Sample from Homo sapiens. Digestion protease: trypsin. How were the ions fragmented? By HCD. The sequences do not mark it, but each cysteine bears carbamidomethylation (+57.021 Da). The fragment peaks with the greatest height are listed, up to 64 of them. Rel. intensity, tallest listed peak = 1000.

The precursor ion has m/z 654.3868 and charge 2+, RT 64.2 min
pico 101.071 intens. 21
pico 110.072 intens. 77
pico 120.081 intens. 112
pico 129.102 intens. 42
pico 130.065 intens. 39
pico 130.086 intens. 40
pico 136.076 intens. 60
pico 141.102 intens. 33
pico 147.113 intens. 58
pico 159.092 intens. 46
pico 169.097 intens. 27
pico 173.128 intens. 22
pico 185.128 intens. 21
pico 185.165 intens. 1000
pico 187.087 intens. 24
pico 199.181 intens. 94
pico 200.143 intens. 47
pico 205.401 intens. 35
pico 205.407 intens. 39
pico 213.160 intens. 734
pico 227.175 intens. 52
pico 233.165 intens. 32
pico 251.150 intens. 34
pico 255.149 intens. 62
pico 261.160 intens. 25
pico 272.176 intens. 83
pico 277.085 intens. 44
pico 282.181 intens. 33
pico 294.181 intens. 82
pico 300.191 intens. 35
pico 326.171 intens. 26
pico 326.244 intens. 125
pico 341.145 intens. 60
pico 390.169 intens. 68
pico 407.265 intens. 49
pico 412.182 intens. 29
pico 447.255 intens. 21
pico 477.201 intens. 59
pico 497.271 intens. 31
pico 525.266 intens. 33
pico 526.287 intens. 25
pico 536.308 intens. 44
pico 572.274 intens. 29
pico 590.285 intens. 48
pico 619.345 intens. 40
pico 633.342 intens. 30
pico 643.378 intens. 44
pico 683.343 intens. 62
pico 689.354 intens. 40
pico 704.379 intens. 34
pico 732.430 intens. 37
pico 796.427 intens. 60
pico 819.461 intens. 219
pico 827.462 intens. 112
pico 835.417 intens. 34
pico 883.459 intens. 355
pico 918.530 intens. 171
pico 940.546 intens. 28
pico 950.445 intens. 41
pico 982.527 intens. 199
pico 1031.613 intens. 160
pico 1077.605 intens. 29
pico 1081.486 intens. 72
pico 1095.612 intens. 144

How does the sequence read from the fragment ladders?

Charge 2+ and m/z 654.3868 put the neutral mass of the precursor at 1306.759 Da.

In the y series, reading runs from the C-terminus and begins at water plus a proton (19.018):
y1 147.113: +128.095 = K
y2 294.181: +147.068 = F
y3 407.265: +113.084 = L/I
y4 536.308: +129.043 = E
y5 683.343: +147.035 = M(+15.99)
y6 796.427: +113.084 = L/I
y7 883.459: +87.032 = S
y8 982.527: +99.068 = V
y9 1095.612: +113.085 = L/I
How far from the last y ion to MH+? 212.15 = a gap consistent with L/I + V

b fragments, read from the N-terminus, starting with one proton (1.007):
b2 213.160: +212.153 = a gap consistent with L/I + V
b3 326.244: +113.084 = L/I

That gives <gap 212.153>LVSLM[+15.9949]ELFK; these steps do not settle the rest. Leu and Ile weigh the same, so both are written L.

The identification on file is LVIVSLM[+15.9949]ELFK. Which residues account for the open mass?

212.153 Da is LV, whose residues add up to 212.152.
The peptide's calculated mass is 1306.757 Da.

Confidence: confident, 99%
Assignments:
185.165  a2+
213.160  b2+
883.459  y7+
819.461  y7-CH4SO+
982.527  y8+
918.530  y8-CH4SO+
1031.613  y9-CH4SO+
1095.612  y9+
326.244  b3+
120.081  immonium F
294.181  y2+
390.169  internal LM[+15.9949]E
683.343  y5+
796.427  y6+
477.201  internal SLM[+15.9949]E
147.113  y1+
407.265  y3+
536.308  y4+
277.085  internal M[+15.9949]E
129.102  y1-H2O+
619.345  y5-CH4SO+
130.086  y1-NH3+
732.430  y6-CH4SO+
300.191  internal IVS
282.181  internal IVS-H2O
233.165  internal LF-CO
1077.605  y9-H2O+
261.160  internal LF